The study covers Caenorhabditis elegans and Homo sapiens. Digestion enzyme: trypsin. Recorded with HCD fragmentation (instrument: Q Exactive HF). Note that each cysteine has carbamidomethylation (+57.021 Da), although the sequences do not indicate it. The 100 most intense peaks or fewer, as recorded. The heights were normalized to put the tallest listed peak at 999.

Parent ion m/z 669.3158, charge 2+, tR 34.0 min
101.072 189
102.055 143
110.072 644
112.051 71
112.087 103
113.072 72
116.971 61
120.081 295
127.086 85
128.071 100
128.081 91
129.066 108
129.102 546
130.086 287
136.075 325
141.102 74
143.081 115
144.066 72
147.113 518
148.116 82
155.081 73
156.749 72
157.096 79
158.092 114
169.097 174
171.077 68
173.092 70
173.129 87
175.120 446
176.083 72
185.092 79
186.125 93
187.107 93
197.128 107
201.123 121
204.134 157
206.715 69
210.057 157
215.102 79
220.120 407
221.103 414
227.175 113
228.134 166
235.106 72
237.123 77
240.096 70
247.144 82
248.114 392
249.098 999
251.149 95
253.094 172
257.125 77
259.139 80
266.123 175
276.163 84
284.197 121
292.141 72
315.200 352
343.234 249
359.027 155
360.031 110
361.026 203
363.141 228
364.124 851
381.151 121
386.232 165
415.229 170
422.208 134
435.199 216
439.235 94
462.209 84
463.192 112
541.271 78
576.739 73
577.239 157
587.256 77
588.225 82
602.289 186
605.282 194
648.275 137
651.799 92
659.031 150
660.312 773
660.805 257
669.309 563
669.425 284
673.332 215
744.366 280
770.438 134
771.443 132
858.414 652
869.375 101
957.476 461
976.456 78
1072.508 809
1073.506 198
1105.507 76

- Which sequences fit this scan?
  {"QHDVNAAYYTR": 0.99}

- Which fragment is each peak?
  a1 at 101.072 | imm. H at 110.072 | imm. R-NH3 at 112.087 | imm. Y at 136.075 | internal AA at 143.081 | y1-NH3 at 158.092 | y1 at 175.120 | internal DV-CO at 187.107 | internal DV at 215.102 | internal AY at 235.106 | b2-H2O at 248.114 | b2-NH3 at 249.098 | internal HD at 253.094 | internal NAA at 257.125 | y2-NH3 at 259.139 | b2 at 266.123 | y2 at 276.163 | b3-H2O at 363.141 | b3-NH3 at 364.124 | b3 at 381.151 | y3-NH3 at 422.208 | y3 at 439.235 | b4-H2O at 462.209 | b4-NH3 at 463.192 | b5-NH3 at 577.239 | y4 at 602.289 | y10++ at 605.282 | b6-NH3 at 648.275 | parent-H2O++ at 660.312 | parent-NH3++ at 660.805 | y5 at 673.332 | y6 at 744.366 | y7 at 858.414 | y8 at 957.476 | y9 at 1072.508 | y9 iso1 at 1073.506